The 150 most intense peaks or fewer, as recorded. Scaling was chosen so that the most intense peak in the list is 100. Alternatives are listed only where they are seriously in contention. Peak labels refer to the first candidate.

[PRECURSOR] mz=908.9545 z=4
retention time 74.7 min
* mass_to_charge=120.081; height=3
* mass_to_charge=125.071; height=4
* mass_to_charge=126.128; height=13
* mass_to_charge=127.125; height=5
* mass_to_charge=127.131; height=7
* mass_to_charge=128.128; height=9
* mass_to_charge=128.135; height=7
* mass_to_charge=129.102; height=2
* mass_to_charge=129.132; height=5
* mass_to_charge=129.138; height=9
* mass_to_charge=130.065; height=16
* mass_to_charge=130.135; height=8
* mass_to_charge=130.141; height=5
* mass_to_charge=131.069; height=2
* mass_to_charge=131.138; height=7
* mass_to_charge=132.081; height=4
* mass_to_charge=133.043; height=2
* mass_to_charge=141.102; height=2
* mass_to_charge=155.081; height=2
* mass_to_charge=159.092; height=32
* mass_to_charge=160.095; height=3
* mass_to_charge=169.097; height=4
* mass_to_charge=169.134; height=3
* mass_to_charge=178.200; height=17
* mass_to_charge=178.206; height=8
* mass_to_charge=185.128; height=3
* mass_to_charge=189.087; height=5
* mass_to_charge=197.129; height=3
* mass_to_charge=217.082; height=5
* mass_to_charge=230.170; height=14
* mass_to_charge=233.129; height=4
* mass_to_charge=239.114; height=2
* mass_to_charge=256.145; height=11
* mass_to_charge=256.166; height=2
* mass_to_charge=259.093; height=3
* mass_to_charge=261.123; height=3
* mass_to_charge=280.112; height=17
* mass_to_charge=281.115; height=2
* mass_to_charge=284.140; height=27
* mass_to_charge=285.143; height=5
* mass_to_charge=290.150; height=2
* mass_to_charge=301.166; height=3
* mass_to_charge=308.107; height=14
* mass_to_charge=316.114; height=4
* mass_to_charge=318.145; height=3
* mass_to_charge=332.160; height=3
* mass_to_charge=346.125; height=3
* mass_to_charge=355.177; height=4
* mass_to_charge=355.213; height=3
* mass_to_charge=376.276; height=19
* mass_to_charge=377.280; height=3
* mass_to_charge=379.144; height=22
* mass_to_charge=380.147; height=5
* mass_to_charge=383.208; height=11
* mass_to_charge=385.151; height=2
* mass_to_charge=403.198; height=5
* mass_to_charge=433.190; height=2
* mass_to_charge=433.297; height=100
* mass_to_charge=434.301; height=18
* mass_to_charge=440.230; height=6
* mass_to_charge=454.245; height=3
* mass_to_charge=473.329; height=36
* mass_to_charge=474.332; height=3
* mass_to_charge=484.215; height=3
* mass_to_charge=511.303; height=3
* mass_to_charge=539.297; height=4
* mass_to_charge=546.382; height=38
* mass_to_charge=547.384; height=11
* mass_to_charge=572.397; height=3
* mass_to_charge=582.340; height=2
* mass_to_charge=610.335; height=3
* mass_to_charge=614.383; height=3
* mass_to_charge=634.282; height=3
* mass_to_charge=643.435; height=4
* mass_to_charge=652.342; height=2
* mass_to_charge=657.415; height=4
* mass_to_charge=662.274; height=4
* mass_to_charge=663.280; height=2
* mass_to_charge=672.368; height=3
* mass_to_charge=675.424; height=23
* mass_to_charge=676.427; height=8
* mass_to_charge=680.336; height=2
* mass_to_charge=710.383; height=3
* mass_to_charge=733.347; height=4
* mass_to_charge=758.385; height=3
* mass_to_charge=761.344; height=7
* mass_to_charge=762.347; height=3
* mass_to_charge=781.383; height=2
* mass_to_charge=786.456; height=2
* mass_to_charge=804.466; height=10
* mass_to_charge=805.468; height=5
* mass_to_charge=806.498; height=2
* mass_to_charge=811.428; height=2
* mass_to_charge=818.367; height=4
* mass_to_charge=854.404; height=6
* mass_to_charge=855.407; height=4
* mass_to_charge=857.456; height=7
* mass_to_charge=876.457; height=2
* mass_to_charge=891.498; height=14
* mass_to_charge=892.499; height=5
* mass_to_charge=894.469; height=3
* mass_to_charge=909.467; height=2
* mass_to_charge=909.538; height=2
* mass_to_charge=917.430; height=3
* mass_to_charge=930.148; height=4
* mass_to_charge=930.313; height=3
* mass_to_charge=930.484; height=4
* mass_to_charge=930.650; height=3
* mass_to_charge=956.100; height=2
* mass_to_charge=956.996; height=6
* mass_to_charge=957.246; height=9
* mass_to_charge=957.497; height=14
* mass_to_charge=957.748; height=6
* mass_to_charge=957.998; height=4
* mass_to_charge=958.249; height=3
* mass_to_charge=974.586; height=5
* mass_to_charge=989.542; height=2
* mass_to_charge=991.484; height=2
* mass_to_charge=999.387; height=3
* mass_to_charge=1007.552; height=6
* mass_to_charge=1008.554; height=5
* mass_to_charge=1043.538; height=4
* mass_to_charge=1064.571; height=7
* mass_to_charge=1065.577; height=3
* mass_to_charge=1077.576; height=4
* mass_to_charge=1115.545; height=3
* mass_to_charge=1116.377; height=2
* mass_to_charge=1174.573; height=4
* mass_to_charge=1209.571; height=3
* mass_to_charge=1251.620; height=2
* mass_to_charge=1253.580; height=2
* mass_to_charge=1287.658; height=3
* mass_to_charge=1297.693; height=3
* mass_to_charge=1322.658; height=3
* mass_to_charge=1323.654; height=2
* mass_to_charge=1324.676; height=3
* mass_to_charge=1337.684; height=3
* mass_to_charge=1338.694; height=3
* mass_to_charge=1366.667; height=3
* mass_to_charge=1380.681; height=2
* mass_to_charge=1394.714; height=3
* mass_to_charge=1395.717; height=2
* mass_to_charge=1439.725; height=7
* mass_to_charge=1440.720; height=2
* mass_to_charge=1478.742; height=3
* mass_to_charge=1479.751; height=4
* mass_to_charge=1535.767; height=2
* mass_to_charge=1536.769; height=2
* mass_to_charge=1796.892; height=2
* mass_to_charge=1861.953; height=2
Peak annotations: 120.081 immonium F; 126.128 reporter ion; 127.125 reporter ion; 127.131 reporter ion; 128.128 reporter ion; 128.135 reporter ion; 129.132 reporter ion; 129.138 reporter ion; 130.135 reporter ion; 130.141 reporter ion; 131.138 reporter ion; 133.043 a1; 141.102 internal AP-CO; 155.081 internal GP; 159.092 immonium W; 160.095 immonium W isotope; 169.097 internal AP; 169.134 internal PV-CO; 189.087 internal ST; 197.129 internal PV; 217.082 internal SE; 230.170 tag ion; 233.129 internal PY-CO; 239.114 internal TH; 256.145 internal PW-CO; 256.166 internal VGV; 259.093 internal EE; 261.123 internal PY; 280.112 a2; 281.115 a2 isotope; 284.140 internal PW; 285.143 internal PW isotope; 308.107 b2; 316.114 internal AED; 318.145 internal GPY; 346.125 internal SEE; 355.177 internal APW; 376.276 y1; 377.280 y1 isotope; 379.144 b3; 380.147 b3 isotope; 383.208 internal PWV; 433.297 y2; 434.301 y2 isotope; 440.230 internal PWVG; 454.245 internal APWV; 539.297 y7++; 546.382 y3; 547.384 y3 isotope; 610.335 internal PWVGVA; 634.282 a5; 657.415 y4-H2O; 662.274 b5; 663.280 internal PYWSE; 675.424 y4; 676.427 y4 isotope; 733.347 a6; 761.344 b6; 762.347 b6 isotope; 786.456 y5-H2O; 804.466 y5; 805.468 y5 isotope; 818.367 b7; 891.498 y6; 892.499 y6 isotope; 917.430 b8; 1043.538 y17-H2O++; 1077.576 y7; 1337.684 y9; 1338.694 y9 isotope; 1394.714 y10; 1395.717 y10 isotope
Potential peptides:
  C[+57.0215]FAPWVGVAEDPVTGSTHTLLGPYWSEELGK[+229.1629] (confidence 99%)
Modifications: carbamidomethylation on C1 and a TMT 6/10/11-plex tag on K31; Elemental formula: C164[13C]4H247N38[15N]O49S; Calculated monoisotopic mass: 3631.7860 Da; Error: +0.8 ppm; Share of listed intensity explained: 65%; Backbone bonds with an ion: 15 of 30; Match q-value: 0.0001; Species: Mus musculus

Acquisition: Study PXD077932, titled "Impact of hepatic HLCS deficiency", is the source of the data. The sample material stems from Mus musculus. Experimental condition: run type: fraction series; material: liver; genotype: Hlcs floxed; time: 24 h fasted; tmt mix: eGFP-injected control and iCre-injected Hlcs liver knockout; fraction: 5. The peptides result from digestion with trypsin. Data were collected with HCD fragmentation on Orbitrap Fusion Lumos.